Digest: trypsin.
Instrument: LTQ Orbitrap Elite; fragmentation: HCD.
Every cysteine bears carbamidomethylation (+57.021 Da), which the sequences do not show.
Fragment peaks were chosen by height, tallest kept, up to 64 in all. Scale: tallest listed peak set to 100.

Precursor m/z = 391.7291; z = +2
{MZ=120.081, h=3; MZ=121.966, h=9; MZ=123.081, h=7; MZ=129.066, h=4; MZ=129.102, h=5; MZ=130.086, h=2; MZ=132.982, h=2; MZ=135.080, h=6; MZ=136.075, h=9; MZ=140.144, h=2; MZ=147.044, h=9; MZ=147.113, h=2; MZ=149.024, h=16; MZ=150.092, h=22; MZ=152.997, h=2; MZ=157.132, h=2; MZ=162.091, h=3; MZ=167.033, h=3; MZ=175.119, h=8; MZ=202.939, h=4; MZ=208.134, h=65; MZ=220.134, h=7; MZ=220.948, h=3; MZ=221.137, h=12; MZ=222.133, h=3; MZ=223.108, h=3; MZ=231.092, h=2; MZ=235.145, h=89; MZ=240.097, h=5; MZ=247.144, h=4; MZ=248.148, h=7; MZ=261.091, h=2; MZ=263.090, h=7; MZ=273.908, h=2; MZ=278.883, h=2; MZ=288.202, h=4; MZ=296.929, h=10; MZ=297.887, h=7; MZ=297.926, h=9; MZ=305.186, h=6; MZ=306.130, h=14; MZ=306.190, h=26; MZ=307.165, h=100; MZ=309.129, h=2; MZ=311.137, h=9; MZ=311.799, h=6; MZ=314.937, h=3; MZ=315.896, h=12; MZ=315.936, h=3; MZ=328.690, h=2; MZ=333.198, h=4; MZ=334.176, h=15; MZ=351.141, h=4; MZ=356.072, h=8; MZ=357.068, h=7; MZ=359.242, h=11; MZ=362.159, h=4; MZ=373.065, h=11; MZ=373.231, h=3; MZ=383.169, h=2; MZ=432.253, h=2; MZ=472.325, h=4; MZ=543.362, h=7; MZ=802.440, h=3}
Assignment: (pyro)-QQALALR
Reliability: 0.90
Mass error: -1.3 ppm | Intensity explained: 8% | Cleavages seen: 5 of 6 | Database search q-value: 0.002 | Order taken from the database: Q1-Q2
Assignments: {"y_1+": 175.119, "y_2+": 288.202, "y_3+": 359.242, "y_4+": 472.325, "y_5+": 543.362, "b_2+": 240.097, "b_3+": 311.137}